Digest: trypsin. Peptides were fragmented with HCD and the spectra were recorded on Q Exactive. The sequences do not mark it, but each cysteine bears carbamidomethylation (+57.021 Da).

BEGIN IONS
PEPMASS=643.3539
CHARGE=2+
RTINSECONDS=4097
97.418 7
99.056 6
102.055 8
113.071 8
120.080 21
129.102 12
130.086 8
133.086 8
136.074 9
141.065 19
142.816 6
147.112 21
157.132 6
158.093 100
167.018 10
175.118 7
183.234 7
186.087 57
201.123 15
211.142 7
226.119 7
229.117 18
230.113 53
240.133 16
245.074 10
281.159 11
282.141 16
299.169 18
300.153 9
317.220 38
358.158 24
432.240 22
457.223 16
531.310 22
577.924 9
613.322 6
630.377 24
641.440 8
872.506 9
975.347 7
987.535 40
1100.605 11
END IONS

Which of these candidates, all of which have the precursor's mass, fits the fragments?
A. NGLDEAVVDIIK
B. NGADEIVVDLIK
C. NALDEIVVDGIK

NALDEIVVDGIK, listed as C. The b and y ion matches total 1 for A, 1 for B and 10 for C.

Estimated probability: 0.99
Annotation: 158.09 = a2, 186.09 = b2, 987.54 = y9, 317.22 = y3, 630.38 = y6, 358.16 = internal LDE, 432.24 = y4, 531.31 = y5, 147.11 = y1, 299.17 = b3, 229.12 = internal LD, 457.22 = internal DEIV, 282.14 = b3-17, 201.12 = internal LD-28, 129.10 = y1-18, 281.16 = b3-18, 1100.61 = y10, 245.07 = internal DE, 300.15 = internal ALD, 872.51 = y8, 130.09 = y1-17, 102.06 = imm(E)